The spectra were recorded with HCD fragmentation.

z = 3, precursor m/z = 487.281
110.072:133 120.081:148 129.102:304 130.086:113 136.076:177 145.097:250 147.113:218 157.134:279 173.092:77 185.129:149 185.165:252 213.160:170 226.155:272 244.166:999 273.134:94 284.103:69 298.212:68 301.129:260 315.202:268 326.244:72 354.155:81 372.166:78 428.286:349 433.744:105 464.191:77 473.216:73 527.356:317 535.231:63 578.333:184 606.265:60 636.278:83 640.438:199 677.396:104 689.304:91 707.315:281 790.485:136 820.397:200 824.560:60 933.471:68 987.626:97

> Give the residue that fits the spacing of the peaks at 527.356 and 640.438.
The interval measures 113.082 and matches leucine or isoleucine (L/I), residue mass 113.084.

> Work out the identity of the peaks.
110.072 -> immonium H; 129.102 -> y1-H2O; 130.086 -> y1-NH3; 136.076 -> immonium Y; 145.097 -> a2; 147.113 -> y1; 157.134 -> int. AI-CO; 173.092 -> b2; 185.129 -> int. AI; 185.165 -> int. LV-CO; 213.160 -> int. LV; 226.155 -> y2-H2O; 244.166 -> y2; 273.134 -> int. YH-CO; 298.212 -> int. AIL; 301.129 -> int. YH; 315.202 -> y3; 326.244 -> int. ILV; 372.166 -> int. AYH; 428.286 -> y4; 464.191 -> int. YHY; 473.216 -> b4; 527.356 -> y5; 535.231 -> int. AYHY; 636.278 -> b5; 640.438 -> y6; 689.304 -> b6-H2O; 707.315 -> b6; 820.397 -> b7; 824.560 -> y8; 987.626 -> y9

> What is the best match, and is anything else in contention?
1. TAYHYAILVLAPK: firm

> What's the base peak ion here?
At m/z 244.166 the ion is y2, which denotes the last 2 residues (PK), charge 1+.

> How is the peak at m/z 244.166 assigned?
You are looking at y2 at m/z 244.166, which corresponds to the last 2 residues (PK), charge 1+.

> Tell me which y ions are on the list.
y1, y2, y3, y4, y5, y6, y8 and y9.

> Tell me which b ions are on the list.
b2, b4, b5, b6 and b7.